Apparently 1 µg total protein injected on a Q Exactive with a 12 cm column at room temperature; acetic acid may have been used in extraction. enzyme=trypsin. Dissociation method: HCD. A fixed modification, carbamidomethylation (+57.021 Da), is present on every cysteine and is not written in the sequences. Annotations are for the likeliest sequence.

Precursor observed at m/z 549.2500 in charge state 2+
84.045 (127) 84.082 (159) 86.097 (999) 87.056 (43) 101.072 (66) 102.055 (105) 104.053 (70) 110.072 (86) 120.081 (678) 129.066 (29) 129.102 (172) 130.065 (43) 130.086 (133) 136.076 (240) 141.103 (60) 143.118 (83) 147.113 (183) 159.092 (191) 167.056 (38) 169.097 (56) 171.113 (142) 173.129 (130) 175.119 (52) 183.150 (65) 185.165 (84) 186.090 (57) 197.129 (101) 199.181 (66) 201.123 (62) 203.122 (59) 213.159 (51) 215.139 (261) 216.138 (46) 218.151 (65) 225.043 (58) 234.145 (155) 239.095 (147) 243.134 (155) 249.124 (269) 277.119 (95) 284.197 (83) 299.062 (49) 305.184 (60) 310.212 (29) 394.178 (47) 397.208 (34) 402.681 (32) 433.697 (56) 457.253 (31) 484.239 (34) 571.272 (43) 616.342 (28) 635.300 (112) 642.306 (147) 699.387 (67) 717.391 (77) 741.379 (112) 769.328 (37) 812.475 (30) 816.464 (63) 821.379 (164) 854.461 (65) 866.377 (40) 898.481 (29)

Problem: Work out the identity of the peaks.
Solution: y_1 +K = 147.113; y_2 +S = 234.145; y_3 +A = 305.184; y_6 +SNE = 635.300; y_7 +W = 821.379; b_2 +FE = 277.119; y_1-H2O = 129.102; y_1-NH3 = 130.086; y_7-NH3++ = 402.681; a_2 = 249.124; imm E-H2O = 84.045; imm K-NH3 = 84.082; imm N = 87.056; imm E = 102.055; imm F = 120.081; imm W = 159.092

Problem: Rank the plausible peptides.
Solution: FEWSNEASK (99%)

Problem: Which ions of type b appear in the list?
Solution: b2.

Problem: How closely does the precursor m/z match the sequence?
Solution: The error is +2.6 ppm, given a calculated m/z of 549.2485.